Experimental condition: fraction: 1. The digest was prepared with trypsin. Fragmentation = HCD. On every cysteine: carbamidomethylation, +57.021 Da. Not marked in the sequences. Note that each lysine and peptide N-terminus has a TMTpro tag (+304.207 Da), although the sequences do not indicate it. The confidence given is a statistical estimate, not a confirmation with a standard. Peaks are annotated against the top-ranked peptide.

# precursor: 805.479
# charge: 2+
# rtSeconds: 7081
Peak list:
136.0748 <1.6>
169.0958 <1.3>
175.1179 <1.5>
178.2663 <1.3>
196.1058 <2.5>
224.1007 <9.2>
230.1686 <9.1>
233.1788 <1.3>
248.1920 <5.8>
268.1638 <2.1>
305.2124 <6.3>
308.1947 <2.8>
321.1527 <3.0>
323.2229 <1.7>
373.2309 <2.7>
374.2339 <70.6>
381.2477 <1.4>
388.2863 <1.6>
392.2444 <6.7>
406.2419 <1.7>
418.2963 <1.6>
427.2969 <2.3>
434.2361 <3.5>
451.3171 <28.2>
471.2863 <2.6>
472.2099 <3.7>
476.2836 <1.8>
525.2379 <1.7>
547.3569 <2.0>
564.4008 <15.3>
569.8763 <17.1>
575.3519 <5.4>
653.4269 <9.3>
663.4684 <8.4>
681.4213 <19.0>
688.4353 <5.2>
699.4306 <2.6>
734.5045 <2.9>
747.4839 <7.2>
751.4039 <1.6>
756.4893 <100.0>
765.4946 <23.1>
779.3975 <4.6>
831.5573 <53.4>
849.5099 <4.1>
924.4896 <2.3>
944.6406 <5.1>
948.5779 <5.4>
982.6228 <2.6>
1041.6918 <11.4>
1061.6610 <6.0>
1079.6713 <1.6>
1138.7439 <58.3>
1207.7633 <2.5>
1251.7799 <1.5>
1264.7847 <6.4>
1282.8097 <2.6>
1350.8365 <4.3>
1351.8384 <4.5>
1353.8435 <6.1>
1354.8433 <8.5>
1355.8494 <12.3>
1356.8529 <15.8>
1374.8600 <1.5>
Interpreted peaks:
451.32 y1
564.40 y2
663.47 y3
734.50 y4
831.56 y5
944.64 y6
1041.69 y7
1138.74 y8
569.88 y8++
472.21 b1
779.40 b4
471.29 b2-H3PO4
681.42 b4-H3PO4
849.51 b6-H3PO4
948.58 b7-H3PO4
1061.66 b8-H3PO4
751.40 a4
756.49 p-H3PO4++
169.10 PA internal
268.16 PAV internal
308.19 PPL internal
381.25 LPAV internal
476.28 PPLPA internal
575.35 PPLPAV internal
305.21 tag ion
Sequence: S[Phospho]PPLPAVIK (99%)
Modified residues: phosphorylation on S1
Formula: C60[13C]14H127N12[15N]4O20P
Matched intensity: 59%
Observed mass: 1608.943 Da
Order not fixed by the main ion series: none